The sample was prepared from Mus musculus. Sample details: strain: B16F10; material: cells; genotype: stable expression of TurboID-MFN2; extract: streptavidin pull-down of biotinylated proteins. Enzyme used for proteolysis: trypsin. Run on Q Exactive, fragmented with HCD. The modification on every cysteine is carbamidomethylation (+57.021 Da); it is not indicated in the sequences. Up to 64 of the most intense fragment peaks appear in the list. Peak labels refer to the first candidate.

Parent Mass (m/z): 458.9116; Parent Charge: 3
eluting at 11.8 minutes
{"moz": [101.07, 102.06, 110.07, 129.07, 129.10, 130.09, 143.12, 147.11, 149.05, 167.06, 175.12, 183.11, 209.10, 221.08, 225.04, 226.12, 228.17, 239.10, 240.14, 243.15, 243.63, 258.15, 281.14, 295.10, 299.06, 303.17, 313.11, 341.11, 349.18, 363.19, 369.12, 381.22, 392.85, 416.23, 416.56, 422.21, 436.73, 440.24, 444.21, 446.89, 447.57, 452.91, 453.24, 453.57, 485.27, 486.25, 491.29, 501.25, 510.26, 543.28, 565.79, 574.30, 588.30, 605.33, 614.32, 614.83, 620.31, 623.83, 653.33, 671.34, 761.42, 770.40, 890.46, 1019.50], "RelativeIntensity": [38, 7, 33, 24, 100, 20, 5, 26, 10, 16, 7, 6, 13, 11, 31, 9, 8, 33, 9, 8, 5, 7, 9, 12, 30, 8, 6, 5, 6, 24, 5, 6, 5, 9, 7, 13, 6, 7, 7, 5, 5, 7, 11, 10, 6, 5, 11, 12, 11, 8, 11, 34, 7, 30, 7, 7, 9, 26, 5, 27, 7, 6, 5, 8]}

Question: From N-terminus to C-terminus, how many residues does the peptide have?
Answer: The peptide has 13 residues.

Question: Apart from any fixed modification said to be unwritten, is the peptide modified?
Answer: No, none to report.

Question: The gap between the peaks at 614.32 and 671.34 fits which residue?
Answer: Observed difference: 57.02. Matching residue: glycine (G). Residue mass: 57.02.

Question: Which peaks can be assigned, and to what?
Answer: 129.10 [y1-H2O] | 101.07 [a2] | 574.30 [y10(2+)] | 605.33 [y5] | 671.34 [b7] | 147.11 [y1] | 623.83 [y11(2+)] | 129.07 [b2] | 363.19 [y3] | 130.09 [y1-NH3] | 501.25 [y9-H2O(2+)] | 491.29 [y4] | 565.79 [y10-NH3(2+)] | 510.26 [y9(2+)] | 453.24 [prec-NH3(3+)] | 1019.50 [y9] | 243.15 [int NK] | 228.17 [int VK] | 303.17 [y5(2+)] | 614.83 [y11-H2O(2+)] | 588.30 [y5-NH3] | 258.15 [y2-H2O] | 761.42 [y7] | 452.91 [prec-H2O(3+)] | 444.21 [int KEEG] | 614.32 [b6] | 102.06 [imm(E)] | 485.27 [b5] | 770.40 [b8] | 381.22 [y7(2+)] | 436.73 [y8-H2O(2+)] | 890.46 [y8] | 653.33 [b7-H2O]

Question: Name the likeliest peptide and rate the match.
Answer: GAVKEEGVNKSEK [0.99]

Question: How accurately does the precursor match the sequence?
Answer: We calculate m/z 458.9123, so the error is -1.5 ppm.